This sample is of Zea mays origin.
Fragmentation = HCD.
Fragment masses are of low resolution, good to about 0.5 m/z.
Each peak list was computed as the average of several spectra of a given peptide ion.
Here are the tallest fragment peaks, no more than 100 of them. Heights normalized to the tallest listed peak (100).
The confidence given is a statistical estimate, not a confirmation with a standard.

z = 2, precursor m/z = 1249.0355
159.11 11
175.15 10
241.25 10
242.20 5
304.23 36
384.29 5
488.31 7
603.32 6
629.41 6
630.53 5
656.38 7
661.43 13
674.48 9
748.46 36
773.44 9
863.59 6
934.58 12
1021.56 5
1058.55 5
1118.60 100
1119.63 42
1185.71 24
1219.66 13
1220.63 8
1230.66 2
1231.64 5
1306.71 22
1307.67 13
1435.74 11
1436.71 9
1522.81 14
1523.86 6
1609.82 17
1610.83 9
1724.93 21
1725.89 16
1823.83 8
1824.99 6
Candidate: WVDGSEVDSSESTPSWSLEDER
Estimated confidence: 99%
Runners-up: none found
Molecular formula: C105H153N27O44 | Stretches of unproven order: W1-E6, L18-D20
Ions assigned:
175.15 y1
304.23 y2
661.43 y5
748.46 y6
934.58 y7
1021.56 y8
1118.60 y9
1219.66 y10
1306.71 y11
1435.74 y12
1522.81 y13
1609.82 y14
1724.93 y15
1823.83 y16
674.48 b6
773.44 b7
384.29 b3-NH3
656.38 b6-H2O
1119.63 y9 iso1
1220.63 y10 iso1
1307.67 y11 iso1
1436.71 y12 iso1
1523.86 y13 iso1
1610.83 y14 iso1
1725.89 y15 iso1
1824.99 y16 iso1